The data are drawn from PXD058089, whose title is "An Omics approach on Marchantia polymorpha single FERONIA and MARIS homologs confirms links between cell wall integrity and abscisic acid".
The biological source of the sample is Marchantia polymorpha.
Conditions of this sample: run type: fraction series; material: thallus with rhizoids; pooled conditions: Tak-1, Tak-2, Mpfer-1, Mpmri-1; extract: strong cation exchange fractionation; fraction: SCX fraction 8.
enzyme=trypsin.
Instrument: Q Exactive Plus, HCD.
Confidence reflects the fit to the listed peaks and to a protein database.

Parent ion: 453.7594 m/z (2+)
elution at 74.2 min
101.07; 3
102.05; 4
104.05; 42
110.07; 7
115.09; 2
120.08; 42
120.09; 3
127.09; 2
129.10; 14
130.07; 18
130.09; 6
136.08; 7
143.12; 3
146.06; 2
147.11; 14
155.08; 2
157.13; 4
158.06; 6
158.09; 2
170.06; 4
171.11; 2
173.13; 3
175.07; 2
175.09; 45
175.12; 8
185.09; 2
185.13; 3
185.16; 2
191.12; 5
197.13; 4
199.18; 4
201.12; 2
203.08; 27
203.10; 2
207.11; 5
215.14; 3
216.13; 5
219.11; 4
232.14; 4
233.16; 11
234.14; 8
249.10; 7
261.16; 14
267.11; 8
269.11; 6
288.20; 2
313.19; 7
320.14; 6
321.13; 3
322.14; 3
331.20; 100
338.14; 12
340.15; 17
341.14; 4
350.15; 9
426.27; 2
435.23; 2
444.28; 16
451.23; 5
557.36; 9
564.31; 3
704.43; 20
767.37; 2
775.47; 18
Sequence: MAFLIPSK (very high)
Modifications: none; Elemental formula: C43H71N9O10S; Theoretical neutral mass: 905.5045 Da; Mass error: -0.2 ppm; Share of listed intensity explained: 68%; Cleavages seen: 7 of 7
Ions assigned: {"104.05": "imm. M", "120.08": "imm. F", "129.10": "y1-18", "130.09": "y1-17", "147.11": "y1", "175.09": "a2", "185.09": "internal PS", "191.12": "internal AF-28", "203.08": "b2", "216.13": "y2-18", "219.11": "internal AF", "233.16": "internal FL-28", "234.14": "y2", "261.16": "internal FL", "313.19": "y3-18", "331.20": "y3", "350.15": "b3", "426.27": "y4-18", "444.28": "y4", "557.36": "y5", "704.43": "y6", "775.47": "y7"}